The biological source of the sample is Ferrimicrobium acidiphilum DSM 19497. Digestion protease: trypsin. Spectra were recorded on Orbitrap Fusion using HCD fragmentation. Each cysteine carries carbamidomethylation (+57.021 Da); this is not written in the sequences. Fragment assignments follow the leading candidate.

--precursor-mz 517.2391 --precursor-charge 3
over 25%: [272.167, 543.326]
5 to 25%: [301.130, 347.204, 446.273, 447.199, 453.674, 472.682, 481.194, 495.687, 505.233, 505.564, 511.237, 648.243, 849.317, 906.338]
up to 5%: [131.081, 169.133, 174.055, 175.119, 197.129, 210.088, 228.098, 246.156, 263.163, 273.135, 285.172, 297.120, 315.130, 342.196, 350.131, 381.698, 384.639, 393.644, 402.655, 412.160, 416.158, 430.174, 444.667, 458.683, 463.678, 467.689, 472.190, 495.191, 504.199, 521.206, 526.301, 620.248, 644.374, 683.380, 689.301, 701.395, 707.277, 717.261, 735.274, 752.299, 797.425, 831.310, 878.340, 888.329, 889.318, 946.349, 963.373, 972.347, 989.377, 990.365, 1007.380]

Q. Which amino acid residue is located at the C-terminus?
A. R, that is, arginine.

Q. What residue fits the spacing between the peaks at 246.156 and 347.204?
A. The difference is 101.048, which corresponds to threonine (T), residue mass 101.048.

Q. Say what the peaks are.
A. 175.119 = y1 +R | 246.156 = y2 +A | 347.204 = y3 +T | 446.273 = y4 +V | 543.326 = y5 +P | 272.167 = y5^2 | 644.374 = y6 +T | 701.395 = y7 +G | 301.130 = b2 +HY | 430.174 = b3 +E | 648.243 = b4 +W(diox) | 735.274 = b5 +S | 849.317 = b6 +N | 906.338 = b7 +G | 453.674 = b7^2 | 1007.380 = b8 +T | 504.199 = b8^2 | 526.301 = y5-17 | 263.163 = y5-18^2 | 683.380 = y7-18 | 342.196 = y7-18^2 | 797.425 = y8-18 | 412.160 = b3-18 | 717.261 = b5-18 | 831.310 = b6-18 | 416.158 = b6-18^2 | 888.329 = b7-18 | 889.318 = b7-17 | 444.667 = b7-18^2 | 989.377 = b8-18 | 990.365 = b8-17 | 495.191 = b8-18^2 | 495.687 = b8-17^2 | 273.135 = a2 | 620.248 = a4 | 707.277 = a5 | 878.340 = a7 | 511.237 = precursor-18^3 | 169.133 = internal-PV-28 | 197.129 = internal-PV

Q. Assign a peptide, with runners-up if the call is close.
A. HYEW(diox)SNGTPVTAR [good, 90%]